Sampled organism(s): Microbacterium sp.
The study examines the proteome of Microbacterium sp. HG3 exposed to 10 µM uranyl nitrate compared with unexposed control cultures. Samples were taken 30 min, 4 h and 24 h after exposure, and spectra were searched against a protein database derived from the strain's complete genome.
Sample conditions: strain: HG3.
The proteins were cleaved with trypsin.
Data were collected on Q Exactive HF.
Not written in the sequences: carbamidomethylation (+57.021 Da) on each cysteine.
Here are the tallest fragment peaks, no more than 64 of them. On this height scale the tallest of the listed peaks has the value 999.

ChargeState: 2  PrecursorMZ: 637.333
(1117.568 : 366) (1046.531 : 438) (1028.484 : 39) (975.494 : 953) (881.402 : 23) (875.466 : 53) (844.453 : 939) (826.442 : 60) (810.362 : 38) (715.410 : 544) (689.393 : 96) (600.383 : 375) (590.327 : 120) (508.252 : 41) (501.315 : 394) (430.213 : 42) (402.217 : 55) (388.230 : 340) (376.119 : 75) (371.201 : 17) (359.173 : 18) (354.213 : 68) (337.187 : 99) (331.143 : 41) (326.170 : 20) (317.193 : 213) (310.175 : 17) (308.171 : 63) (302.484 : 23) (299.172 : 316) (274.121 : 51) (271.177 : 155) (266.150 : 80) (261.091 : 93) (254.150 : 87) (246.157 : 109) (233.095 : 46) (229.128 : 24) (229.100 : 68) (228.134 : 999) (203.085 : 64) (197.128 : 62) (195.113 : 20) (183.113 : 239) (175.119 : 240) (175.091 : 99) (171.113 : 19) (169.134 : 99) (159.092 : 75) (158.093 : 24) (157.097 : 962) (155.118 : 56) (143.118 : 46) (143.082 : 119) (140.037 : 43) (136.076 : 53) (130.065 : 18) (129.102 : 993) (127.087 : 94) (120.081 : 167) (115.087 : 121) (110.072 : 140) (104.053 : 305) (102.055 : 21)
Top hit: GVAAMEDVLAAAR 99%
Modifications: none | Monoisotopic mass: 1272.6496 Da | Bond coverage: 11 of 12 | Neutral mass: 1272.651 Da
Explained peaks: 175.119 = y(1)+ +R, 246.157 = y(2)+ +A, 317.193 = y(3)+ +A, 388.230 = y(4)+ +A, 501.315 = y(5)+ +L, 600.383 = y(6)+ +V, 715.410 = y(7)+ +D, 844.453 = y(8)+ +E, 975.494 = y(9)+ +M, 1046.531 = y(10)+ +A, 1117.568 = y(11)+ +A, 157.097 = b(2)+ +GV, 228.134 = b(3)+ +A, 299.172 = b(4)+ +A, 430.213 = b(5)+ +M, 158.093 = y(1)-NH3+, 229.128 = y(2)-NH3+, 371.201 = y(4)-NH3+, 826.442 = y(8)-H2O+, 129.102 = a(2)+, 271.177 = a(4)+, 402.217 = a(5)+, 115.087 = AA-CO internal, 143.082 = AA internal, 175.091 = AM-CO internal, 203.085 = AM internal, 233.095 = ME-CO internal, 261.091 = ME internal, 274.121 = AAM internal, 376.119 = MED internal, 102.055 = Imm-E, 104.053 = Imm-M
Likely also present: GIHAEPWDKWVSVATGR (3+, m/z 636.99): 171.113 = b(2)+, 308.171 = b(3)+, 508.252 = b(5)+, 590.327 = y(6)+, 689.393 = y(7)+